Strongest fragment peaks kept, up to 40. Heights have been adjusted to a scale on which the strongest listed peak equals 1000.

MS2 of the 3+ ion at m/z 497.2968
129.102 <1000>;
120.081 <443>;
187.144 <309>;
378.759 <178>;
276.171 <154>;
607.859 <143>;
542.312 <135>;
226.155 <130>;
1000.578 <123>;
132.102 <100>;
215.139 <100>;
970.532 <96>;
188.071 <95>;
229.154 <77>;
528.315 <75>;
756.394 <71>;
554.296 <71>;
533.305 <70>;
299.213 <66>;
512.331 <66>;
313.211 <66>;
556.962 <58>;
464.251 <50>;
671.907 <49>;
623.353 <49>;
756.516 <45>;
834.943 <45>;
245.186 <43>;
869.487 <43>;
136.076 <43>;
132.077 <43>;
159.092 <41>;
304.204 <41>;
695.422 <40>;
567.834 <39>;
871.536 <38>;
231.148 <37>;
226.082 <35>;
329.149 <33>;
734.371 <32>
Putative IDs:
#1 FKTIEDLRNKIL	50%
#2 FKTIEDLRNKII	50%
Annotation (best match):
mz,ion
120.08,imm F
132.10,y1
187.14,y3^2
245.19,y2
276.17,b2
378.76,y6^2
512.33,int LRNK
607.86,y10^2
623.35,b10^2
671.91,y11^2
734.37,b6
756.52,y6
871.54,y7
1000.58,y8

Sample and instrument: Taxon: Homo sapiens. Conditions of this sample: material: prefrontal cortex, sarkosyl-insoluble filament extract; clinical group: FTLD-TDP type C; extract: sarkosyl-insoluble, chymotrypsin digest; fraction: 3. Cleaved with chymotrypsin. Instrument: Q Exactive Plus; fragmentation: HCD.